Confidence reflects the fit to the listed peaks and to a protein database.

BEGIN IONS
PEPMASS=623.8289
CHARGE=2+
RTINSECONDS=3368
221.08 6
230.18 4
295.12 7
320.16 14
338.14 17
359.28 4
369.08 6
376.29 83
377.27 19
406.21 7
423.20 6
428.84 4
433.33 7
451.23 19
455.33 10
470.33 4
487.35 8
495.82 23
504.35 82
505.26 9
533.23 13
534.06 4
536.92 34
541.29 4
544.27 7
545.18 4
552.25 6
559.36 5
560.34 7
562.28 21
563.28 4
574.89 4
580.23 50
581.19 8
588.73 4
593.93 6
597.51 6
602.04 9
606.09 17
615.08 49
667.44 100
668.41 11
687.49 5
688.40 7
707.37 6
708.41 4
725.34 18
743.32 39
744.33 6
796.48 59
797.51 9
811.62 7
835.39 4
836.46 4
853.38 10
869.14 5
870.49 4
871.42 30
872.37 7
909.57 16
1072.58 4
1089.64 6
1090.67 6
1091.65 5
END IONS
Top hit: SSYLEYQK(tmt) [almost certain]
Chemical formula: C54[13C]4H88N11[15N]O18
Explained intensity: 78%
Cleavages seen: 6 of 7
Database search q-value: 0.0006
Protein's organism: Homo sapiens
Observed mass: 1245.643 Da
Ion assignments: 320.16 b3-H2O | 338.14 b3 | 359.28 y1-NH3 | 376.29 y1 | 377.27 y1 13C | 423.20 a4 | 433.33 b4-H2O | 451.23 b4 | 455.33 y5++ | 487.35 y2-NH3 | 504.35 y2 | 505.26 y2 13C | 536.92 y6++ | 552.25 a5 | 562.28 b5-H2O | 563.28 b5-H2O 13C | 580.23 b5 | 581.19 b5 13C | 615.08 parent-H2O++ | 667.44 y3 | 668.41 y3 13C | 725.34 b6-H2O | 743.32 b6 | 744.33 b6 13C | 796.48 y4 | 797.51 y4 13C | 853.38 b7-H2O | 871.42 b7 | 872.37 b7 13C | 909.57 y5 | 1072.58 y6

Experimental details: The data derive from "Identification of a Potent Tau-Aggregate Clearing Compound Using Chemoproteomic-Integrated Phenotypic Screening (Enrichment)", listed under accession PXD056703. Sampled organism(s): Homo sapiens. Sample details: strain: SH-SY5Y; material: cell lysate; extract: streptavidin enrichment of probe-labelled proteins. Digestion of the proteins employed trypsin. Run on Orbitrap Fusion Lumos, fragmented with CID. Low-resolution MS/MS; allow 0.5 m/z on fragment masses.